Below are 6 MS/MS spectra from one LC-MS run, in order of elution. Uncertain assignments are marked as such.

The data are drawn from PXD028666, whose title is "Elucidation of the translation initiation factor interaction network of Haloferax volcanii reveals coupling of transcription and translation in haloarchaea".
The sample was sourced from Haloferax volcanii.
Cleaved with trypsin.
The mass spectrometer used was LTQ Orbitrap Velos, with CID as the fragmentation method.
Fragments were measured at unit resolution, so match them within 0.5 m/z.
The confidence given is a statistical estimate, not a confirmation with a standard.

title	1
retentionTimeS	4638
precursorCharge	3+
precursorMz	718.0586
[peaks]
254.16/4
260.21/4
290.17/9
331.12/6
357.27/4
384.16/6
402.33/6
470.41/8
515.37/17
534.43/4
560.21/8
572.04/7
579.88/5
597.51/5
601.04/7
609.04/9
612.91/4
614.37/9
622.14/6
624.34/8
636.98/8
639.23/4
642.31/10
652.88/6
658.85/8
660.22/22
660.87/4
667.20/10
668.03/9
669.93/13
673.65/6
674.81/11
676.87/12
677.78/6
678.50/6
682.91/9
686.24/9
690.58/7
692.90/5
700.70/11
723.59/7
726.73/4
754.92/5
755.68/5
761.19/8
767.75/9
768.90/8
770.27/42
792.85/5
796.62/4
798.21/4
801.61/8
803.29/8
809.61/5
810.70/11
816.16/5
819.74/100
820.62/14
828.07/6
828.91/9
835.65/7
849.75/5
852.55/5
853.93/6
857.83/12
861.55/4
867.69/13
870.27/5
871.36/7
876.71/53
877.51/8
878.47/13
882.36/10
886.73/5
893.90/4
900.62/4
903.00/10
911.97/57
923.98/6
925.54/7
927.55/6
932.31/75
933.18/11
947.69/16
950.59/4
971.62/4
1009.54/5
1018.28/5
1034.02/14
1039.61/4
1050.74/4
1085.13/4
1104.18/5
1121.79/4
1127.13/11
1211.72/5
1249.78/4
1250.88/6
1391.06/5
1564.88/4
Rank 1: SGDAAIVTVRPQKPLSIEPSS
Conf.: 99%
Alternatives: none
Precursor mass error: +0.2 ppm; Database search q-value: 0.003
Peak identities:
y15^2+ 819.74
b18^2+ 932.31
y17^2+ 911.97
y14^2+ 770.27
b6 515.37
b17^2+ 867.69
y12^2+ 669.93
y15-H2O^2+ or b16^2+ 810.70
y17-NH3^2+ or y17-H2O^2+ 903.00
y3 290.17
b7 614.37
b15^2+ 767.75
b4 331.12
b5-H2O 384.16
b3 260.21

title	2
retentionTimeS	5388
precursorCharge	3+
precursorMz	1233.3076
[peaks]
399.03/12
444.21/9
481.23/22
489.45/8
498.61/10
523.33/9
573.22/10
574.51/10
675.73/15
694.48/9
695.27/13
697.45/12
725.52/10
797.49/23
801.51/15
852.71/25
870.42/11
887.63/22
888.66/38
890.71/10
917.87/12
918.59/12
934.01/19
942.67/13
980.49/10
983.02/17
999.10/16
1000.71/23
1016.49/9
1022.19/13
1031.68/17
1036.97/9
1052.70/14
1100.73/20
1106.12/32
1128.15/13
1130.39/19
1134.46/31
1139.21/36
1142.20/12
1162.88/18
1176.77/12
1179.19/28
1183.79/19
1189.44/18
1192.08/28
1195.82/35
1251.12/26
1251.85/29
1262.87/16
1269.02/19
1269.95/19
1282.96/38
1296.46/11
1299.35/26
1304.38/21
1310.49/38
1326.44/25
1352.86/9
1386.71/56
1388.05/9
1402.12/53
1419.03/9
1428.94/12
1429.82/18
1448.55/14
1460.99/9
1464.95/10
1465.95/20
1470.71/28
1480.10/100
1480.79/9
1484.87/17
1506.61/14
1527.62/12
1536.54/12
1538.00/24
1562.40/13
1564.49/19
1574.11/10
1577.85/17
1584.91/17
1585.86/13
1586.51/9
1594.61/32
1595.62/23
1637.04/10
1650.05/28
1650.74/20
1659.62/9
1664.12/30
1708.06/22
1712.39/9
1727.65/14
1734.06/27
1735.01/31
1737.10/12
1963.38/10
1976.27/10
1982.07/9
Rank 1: GIIVQDDGEYAGVIGEKQLINSHVEDN[Deamidated]TKAAALTK
Conf.: 25%
Alternatives: GIIVQDDGEYAGVIGEKQLIN[Deamidated]SHVEDNTKAAALTK (10%); GIIVQDDGEYAGVIGEKQ[Deamidated]LINSHVEDNTKAAALTK (10%)
Peak identities (top candidate):
y26^2+ 1386.71
y32^3+ 1139.21
y30^2+ 1594.61
y20^2+ or y31^3+ 1106.12
y21^2+ 1134.46
y32^2+ 1708.06
b24^2+ or y24^2+ 1269.02
b27^2+ 1448.55
y33^3+ 1176.77
y9 918.59
y25^3+ 870.42
y6 574.51
y10-NH3 1016.49

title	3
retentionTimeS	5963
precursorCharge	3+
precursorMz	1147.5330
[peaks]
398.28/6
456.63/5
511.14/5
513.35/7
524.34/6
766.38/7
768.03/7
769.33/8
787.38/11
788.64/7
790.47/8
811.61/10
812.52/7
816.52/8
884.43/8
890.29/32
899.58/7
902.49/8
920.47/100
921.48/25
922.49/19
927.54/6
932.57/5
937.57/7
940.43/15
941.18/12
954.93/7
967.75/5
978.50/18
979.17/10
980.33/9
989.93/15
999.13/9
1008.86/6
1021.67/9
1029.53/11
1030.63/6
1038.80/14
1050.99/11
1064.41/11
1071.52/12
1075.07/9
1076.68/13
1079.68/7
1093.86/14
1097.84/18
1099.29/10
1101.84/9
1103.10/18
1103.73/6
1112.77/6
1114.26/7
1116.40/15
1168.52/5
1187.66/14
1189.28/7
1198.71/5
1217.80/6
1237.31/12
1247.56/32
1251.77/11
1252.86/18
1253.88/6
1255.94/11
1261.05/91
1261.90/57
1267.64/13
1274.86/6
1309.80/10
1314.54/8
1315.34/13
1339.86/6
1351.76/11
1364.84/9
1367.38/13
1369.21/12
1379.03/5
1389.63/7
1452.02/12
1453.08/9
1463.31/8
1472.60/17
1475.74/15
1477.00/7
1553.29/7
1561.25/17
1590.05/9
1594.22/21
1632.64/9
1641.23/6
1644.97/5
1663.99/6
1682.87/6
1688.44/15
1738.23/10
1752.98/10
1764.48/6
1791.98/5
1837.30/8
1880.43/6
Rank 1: VHLFDTATGEAISHGIETPVQ[Deamidated]TSGAPGTEAESDD
Conf.: 60%
Alternatives: VHLFDTATGEAISHGIETPVQTSGAPGTEAESDD selected as M+1 (10%)
Peak identities (top candidate):
y9 920.47
b25^2+ 1261.05
b17^2+ 890.29
y9 isotope 921.48
b21^2+ 1103.10
y30^2+ 1472.60
b18^2+ 940.43
y22^2+ or b21-H2O^2+ 1093.86
b20^2+ 1038.80
b10 1071.52
b20-H2O^2+ 1029.53
b26^2+ 1309.80
y28^2+ 1364.84
b31^2+ 1553.29

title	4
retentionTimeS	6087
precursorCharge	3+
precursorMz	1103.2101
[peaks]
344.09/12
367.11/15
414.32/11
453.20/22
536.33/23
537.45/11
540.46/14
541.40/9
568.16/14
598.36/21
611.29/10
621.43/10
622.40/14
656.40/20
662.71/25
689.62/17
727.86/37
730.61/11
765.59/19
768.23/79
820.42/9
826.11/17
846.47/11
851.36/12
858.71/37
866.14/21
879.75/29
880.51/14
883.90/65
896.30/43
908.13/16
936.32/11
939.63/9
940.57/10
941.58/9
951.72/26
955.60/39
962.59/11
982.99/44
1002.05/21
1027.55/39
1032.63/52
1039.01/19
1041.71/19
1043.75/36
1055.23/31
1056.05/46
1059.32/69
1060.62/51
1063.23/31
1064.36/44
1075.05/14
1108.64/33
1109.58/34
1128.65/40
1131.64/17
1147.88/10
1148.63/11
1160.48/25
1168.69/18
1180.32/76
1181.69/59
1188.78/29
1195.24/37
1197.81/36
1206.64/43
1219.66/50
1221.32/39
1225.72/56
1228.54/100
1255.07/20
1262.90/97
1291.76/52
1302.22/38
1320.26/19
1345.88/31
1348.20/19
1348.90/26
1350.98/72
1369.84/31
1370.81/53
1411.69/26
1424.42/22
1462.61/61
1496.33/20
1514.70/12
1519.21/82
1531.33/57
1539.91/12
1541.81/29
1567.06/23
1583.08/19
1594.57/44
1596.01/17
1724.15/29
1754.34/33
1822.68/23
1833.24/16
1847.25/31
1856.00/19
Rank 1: NGVILATGGLGQVYDHTTN[Deamidated]AVANTGDGVAMAYR
Conf.: 80%
Alternatives: NGVILATGGLGQVYDHTTNAVAN[Deamidated]TGDGVAMAYR (5%)
Peak identities (top candidate):
y24^2+ 1262.90
y30^2+ 1519.21
b13 1180.32
y29^2+ 1462.61
y27^2+ 1370.81
y25^2+ 1291.76
y20^2+ 1064.36
y19^2+ 982.99
y23^2+ 1206.64
b10 896.30
b28^2+ 1348.90
y13^2+ 662.71
b32^2+ 1567.06
b21^2+ 1041.71
y26^2+ 1320.26
b4-NH3 367.11
b6 568.16
b11-NH3 936.32
y5 or y18-H2O^3+ 611.29

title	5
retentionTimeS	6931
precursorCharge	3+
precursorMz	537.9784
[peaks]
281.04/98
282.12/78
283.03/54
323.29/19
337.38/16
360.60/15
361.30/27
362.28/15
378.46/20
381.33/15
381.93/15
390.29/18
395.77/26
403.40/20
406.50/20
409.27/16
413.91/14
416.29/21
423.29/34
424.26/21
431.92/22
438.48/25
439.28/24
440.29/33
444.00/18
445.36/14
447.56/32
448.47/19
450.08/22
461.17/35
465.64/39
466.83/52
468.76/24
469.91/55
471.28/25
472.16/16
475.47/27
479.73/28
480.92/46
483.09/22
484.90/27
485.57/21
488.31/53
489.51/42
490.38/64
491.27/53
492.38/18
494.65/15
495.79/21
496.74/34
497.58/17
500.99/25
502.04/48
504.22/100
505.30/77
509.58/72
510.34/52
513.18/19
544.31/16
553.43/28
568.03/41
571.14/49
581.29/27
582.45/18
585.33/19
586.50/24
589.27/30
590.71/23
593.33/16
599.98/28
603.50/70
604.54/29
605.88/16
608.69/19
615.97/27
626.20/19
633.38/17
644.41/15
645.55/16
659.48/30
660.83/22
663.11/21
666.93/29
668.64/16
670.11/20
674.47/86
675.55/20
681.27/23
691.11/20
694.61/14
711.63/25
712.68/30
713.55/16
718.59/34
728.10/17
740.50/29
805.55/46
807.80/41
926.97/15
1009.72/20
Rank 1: PKVQQLLMALESVR
Conf.: 99%
Alternatives: none
Precursor mass error: -2.7 ppm; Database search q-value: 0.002; Protein match: ATP phosphoribosyltransferase (hisG, A0A8T5CNS3)
Peak identities:
y6 674.47
y5 603.50
y4 490.38
b8^2+ 469.91
y7 805.55
y5 isotope 604.54
y3 361.30
b9 1009.72
b12^2+ 670.11
y7^2+ 403.40
y6 isotope 675.55
y11^2+ 644.41

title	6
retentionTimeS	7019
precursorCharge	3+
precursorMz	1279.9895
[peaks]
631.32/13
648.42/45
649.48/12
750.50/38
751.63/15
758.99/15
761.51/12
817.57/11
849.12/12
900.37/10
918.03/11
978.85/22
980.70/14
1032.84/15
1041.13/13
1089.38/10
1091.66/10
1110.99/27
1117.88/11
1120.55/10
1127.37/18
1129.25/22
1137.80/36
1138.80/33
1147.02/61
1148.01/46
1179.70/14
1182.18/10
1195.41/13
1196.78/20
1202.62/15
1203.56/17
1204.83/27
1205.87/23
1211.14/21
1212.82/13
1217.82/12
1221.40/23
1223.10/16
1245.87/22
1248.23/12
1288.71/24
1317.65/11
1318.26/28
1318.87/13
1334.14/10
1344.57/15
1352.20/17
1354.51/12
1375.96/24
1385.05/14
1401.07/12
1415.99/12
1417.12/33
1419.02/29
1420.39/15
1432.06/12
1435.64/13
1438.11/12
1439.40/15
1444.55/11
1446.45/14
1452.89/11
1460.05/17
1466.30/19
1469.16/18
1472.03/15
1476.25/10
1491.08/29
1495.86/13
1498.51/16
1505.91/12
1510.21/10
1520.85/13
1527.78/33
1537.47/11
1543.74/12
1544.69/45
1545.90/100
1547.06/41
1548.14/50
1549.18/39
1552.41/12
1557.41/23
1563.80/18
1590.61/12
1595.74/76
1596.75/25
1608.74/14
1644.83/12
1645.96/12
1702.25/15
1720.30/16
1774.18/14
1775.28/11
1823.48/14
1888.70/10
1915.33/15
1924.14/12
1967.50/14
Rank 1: NVRYDLHASGAQ[Deamidated]VREHTELDEVLPELDVLYVTR
Conf.: 60%
Alternatives: N[Deamidated]VRYDLHASGAQVREHTELDEVLPELDVLYVTR (10%); NVRYDLHASGAQVREHTELDEVLPELDVLYVTR selected as M+1 (5%)
Peak identities (top candidate):
y13 1545.90
y28^2+ 1595.74
b20^2+ 1147.02
b5 648.42
b27^2+ 1544.69
y13 isotope 1547.06
y6 750.50
y10 1204.83
y10 isotope 1205.87
y6 isotope 751.63
y15 1774.18
y25^2+ 1435.64
b6 761.51
b5 isotope 649.48
y15 isotope 1775.28
b16^2+ 918.03